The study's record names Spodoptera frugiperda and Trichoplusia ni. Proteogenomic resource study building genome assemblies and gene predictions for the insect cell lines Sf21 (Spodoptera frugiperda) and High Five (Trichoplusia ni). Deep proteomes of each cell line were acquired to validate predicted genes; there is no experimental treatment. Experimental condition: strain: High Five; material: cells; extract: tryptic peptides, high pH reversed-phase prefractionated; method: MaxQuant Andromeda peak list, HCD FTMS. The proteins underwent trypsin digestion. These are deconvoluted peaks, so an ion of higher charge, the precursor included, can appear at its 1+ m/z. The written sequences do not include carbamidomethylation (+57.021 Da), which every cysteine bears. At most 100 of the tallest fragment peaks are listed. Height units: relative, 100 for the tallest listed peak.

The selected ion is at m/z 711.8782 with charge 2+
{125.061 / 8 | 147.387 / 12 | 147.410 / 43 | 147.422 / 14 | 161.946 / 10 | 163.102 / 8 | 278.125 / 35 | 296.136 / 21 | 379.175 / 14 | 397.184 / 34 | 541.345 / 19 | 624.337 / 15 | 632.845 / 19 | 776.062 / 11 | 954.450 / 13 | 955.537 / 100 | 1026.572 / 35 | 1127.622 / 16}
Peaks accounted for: 955.537 (y8), 1026.572 (y9), 1127.622 (y10), 632.845 (y11++), 296.136 (b3), 397.184 (b4), 624.337 (y11-NH3++), 278.125 (b3-H2O), 379.175 (b4-H2O)
Possible identities: {"ASHTAPQVLFSHK": "90%"}
Modifications: none | Molecular formula: C64H99N19O18 | Precursor error: +0.2 ppm | Explained intensity: 68% | Order not fixed by the main ion series: A1-S2, P6-K13